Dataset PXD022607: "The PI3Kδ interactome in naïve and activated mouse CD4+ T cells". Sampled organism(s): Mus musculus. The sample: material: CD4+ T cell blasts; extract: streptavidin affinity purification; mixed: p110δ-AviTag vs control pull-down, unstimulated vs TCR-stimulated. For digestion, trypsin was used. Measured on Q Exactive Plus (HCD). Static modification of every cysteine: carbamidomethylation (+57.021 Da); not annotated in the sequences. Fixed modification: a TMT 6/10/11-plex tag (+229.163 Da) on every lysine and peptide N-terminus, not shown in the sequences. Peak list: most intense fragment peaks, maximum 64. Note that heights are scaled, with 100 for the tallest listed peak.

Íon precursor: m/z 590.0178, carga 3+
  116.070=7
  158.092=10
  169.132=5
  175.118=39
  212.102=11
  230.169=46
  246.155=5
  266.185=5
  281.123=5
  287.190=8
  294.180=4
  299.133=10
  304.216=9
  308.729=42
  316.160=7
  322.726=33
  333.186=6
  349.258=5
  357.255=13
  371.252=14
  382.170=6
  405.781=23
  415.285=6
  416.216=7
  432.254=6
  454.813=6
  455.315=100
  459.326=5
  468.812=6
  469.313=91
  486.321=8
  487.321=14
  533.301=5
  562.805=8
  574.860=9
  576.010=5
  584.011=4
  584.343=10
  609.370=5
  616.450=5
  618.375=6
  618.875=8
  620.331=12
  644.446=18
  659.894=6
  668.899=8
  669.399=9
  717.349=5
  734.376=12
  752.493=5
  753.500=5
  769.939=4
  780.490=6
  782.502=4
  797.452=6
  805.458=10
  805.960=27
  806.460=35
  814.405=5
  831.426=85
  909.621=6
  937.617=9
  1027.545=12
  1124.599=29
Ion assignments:
| m/z | ion |
|---|---|
| 158.092 | y1-17 |
| 175.118 | y1 |
| 212.102 | int PN |
| 230.169 | intact tag |
| 246.155 | y2 |
| 281.123 | int PNS-18 |
| 287.190 | b1 |
| 294.180 | int PPV |
| 299.133 | int PNS |
| 316.160 | y3-17 |
| 322.726 | b2^2 |
| 333.186 | y3 |
| 371.252 | b3^2 |
| 416.216 | y8^2 |
| 432.254 | y4 |
| 455.315 | int KP |
| 469.313 | b5^2 |
| 533.301 | y5 |
| 562.805 | y11^2 |
| 574.860 | b7^2 |
| 584.011 | precursor-18^3 |
| 584.343 | precursor-17^3 |
| 609.370 | b8-18^2 |
| 616.450 | a2 |
| 618.375 | b8^2 |
| 618.875 | b8^2 13C |
| 620.331 | y6 |
| 644.446 | b2 |
| 659.894 | b9-18^2 |
| 668.899 | b9^2 |
| 669.399 | b9^2 13C |
| 717.349 | y7-17 |
| 734.376 | y7 |
| 814.405 | y8-17 |
| 831.426 | y8 |
| 909.621 | a5 |
| 937.617 | b5 |
| 1027.545 | y10 |
| 1124.599 | y11 |
Call: GKPPVPNSTVSAR
Match probability: 0.99
Could also be: none close
Modified residues: only the fixed ones; Chemical formula: C72[13C]8H136N20[15N]2O22; Theoretical neutral mass: 1767.0409 Da; Error: -5.2 ppm; Share of listed intensity explained: 72%; Backbone bonds with an ion: 11 of 12; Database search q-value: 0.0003; From protein: Treacle protein (Tcof1, O08784); Protein positions: 715-727; Organism: Mus musculus; Precursor neutral mass: 1767.032 Da; Order not shown by the fragments: P4-V5